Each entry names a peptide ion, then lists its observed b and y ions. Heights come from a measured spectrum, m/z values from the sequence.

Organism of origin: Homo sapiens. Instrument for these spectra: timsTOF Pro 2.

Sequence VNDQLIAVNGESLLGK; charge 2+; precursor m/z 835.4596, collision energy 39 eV
(317.218,73) y3 / (329.146,52) b3 / (430.302,67) y4 / (457.204,50) b4
(517.334,43) y5 / (570.288,70) b5 / (646.377,54) y6 / (683.372,56) b6
(703.398,28) y7 / (754.409,52) b7 / (817.441,51) y8 / (853.478,33) b8
(916.510,76) y9 / (987.547,100) y10 / (1100.631,44) y11 / (1213.715,37) y12

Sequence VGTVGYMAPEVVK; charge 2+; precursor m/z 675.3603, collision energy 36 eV
(357.213,21) b4 / (571.345,80) y5 / (642.382,52) y6 / (773.423,100) y7
(936.486,25) y8 / (993.507,37) y9 / (1092.576,26) y10

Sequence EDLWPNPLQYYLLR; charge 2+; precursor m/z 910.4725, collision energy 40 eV
(245.077,11) b2 / (358.161,100) b3 / (544.240,71) b4 / (564.350,70) y4
(641.293,48) b5 / (727.414,31) y5 / (755.336,24) b6 / (855.472,21) y6
(1065.609,43) y8 / (1179.652,29) y9 / (1276.705,71) y10

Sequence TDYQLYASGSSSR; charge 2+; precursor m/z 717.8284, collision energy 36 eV
(380.145,100) b3 / (493.237,61) y5 / (508.204,65) b4 / (580.269,95) y6
(621.288,27) b5 / (651.306,68) y7 / (784.351,27) b6 / (814.369,78) y8
(927.453,42) y9 / (1055.512,39) y10

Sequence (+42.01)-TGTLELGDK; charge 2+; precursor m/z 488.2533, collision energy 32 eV
(432.245,77) y4 / (544.261,33) b5 / (561.288,100) y5 / (657.345,66) b6
(674.372,66) y6 / (775.420,51) y7

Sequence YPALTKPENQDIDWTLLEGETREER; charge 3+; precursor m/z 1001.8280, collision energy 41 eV
(304.162,51) y2 / (546.292,12) b5 / (759.881,85) y12^2 / (931.450,100) y15^2
(1165.548,11) y19^2 / (1280.120,60) y21^2 / (1336.662,48) y22^2 / (1350.661,84) b23^2
(1485.722,67) b13

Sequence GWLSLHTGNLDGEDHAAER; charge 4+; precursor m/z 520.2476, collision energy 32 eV
(244.108,41) b2 / (292.151,73) y5^2 / (349.664,45) y6^2 / (375.199,100) y3
(442.696,32) y8^2 / (446.236,61) y4 / (556.752,34) y10^2 / (583.295,88) y5
(613.773,49) y11^2 / (692.808,30) y13^2 / (698.322,62) y6 / (817.880,40) y15^2
(827.364,16) y7 / (884.386,28) y8 / (966.479,32) b9 / (999.413,17) y9
(1283.561,17) y12 / (1384.609,29) y13

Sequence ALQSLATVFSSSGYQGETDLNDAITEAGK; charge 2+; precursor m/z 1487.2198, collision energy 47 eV
(275.171,95) y3 / (400.219,83) b4 / (404.214,84) y4 / (505.262,63) y5
(584.340,100) b6 / (618.346,84) y6 / (685.388,98) b7 / (804.410,100) y8
(918.453,17) y9 / (931.525,71) b9 / (1018.557,38) b10 / (1146.564,86) y11
(1247.611,60) y12 / (1561.734,70) y15